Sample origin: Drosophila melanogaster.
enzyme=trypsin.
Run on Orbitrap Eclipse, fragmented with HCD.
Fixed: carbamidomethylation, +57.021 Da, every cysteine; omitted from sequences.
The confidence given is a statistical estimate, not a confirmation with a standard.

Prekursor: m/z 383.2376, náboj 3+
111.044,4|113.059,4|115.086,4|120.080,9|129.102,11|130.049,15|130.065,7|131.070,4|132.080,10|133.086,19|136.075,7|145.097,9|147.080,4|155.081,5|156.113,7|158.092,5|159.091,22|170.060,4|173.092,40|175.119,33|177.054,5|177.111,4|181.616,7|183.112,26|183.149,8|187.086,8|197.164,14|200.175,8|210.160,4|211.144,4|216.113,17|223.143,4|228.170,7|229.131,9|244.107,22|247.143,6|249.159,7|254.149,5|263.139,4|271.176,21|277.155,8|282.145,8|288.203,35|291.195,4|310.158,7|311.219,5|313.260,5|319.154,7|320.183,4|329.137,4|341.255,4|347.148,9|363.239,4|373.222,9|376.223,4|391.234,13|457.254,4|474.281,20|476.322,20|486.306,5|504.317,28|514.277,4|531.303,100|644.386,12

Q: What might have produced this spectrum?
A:
* KVYLLGWLR	0.99

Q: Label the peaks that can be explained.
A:
175.12: y1
288.20: y2
474.28: y3
531.30: y4
644.39: y5
228.17: b2
391.23: b3
504.32: b4
158.09: y1-NH3
271.18: y2-NH3
457.25: y3-NH3
229.13: y3-NH3++
514.28: y4-NH3
210.16: b2-H2O
211.14: b2-NH3
373.22: b3-H2O
486.31: b4-H2O
200.18: a2
363.24: a3
476.32: a4
216.11: internal-GW-CO
244.11: internal-GW
249.16: internal-YL-CO
263.14: internal-VY
277.16: internal-YL
376.22: internal-VYL
136.08: immonium Y
159.09: immonium W

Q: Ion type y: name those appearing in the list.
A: y1, y2, y3, y4 and y5.

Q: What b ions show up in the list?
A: b2, b3 and b4.

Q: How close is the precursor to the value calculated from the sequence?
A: From the calculated m/z, 383.2377, an error of -0.3 ppm follows.